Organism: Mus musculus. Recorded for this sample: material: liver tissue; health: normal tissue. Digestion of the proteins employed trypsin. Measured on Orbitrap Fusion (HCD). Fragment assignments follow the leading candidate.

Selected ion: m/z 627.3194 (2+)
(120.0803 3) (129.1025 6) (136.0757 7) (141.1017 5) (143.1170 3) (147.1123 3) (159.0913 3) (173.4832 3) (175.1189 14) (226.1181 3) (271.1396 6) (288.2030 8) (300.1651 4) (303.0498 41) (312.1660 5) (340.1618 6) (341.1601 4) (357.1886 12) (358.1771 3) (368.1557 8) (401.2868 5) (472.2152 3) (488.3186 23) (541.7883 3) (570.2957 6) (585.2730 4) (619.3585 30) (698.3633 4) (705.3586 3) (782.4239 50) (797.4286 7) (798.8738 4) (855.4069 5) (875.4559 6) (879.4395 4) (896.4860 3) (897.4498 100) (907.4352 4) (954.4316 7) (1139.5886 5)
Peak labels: Imm-Y = 136.0757; y1 = 175.1189; y2 = 288.2030; b2-17 = 340.1618; b2 = 357.1886; y3 = 401.2868; b3 = 472.2152; y4 = 488.3186; y8^2 = 570.2957; y5 = 619.3585; y6 = 782.4239; y7-18 = 879.4395; y7 = 897.4498; y8 = 1139.5886
Proposed sequence: NK(+114.04)DYMSIIR (confident)
PTMs: a diglycine remnant of ubiquitin on K2 | Chemical formula: C53H88N16O17S | Calculated mass: 1252.6234 Da | Bonds covered: 8 of 8 | Organism: Mus musculus | Measured neutral mass: 1252.624 Da | Order taken from the database: none